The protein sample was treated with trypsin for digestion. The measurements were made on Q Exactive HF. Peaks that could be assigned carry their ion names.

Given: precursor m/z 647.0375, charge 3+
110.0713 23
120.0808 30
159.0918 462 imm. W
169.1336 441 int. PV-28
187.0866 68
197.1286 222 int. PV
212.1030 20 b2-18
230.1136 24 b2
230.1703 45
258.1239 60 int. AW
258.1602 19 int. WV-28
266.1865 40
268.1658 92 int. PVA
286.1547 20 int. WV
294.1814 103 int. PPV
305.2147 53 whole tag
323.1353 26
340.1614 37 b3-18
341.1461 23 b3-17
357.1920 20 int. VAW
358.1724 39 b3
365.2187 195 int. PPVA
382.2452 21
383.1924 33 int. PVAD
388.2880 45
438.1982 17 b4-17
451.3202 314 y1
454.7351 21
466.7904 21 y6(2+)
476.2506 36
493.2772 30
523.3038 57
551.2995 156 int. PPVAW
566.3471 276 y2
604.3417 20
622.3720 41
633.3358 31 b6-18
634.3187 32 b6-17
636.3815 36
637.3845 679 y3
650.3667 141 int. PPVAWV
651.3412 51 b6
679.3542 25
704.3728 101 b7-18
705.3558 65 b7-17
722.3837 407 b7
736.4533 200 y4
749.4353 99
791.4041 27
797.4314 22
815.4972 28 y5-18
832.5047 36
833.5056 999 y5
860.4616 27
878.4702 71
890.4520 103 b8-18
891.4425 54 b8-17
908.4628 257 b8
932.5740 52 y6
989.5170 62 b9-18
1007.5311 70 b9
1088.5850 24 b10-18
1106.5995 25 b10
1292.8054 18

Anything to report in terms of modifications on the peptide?
Yes: a TMTpro tag on K15.

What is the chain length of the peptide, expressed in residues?
The peptide has 15 residues.

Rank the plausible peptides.
QTQPPVAWVVPVADK(tmtpro) (prob. 0.99)

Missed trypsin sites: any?
No missed cleavages.

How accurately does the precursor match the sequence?
Theoretical m/z 647.0373; mass error +0.4 ppm.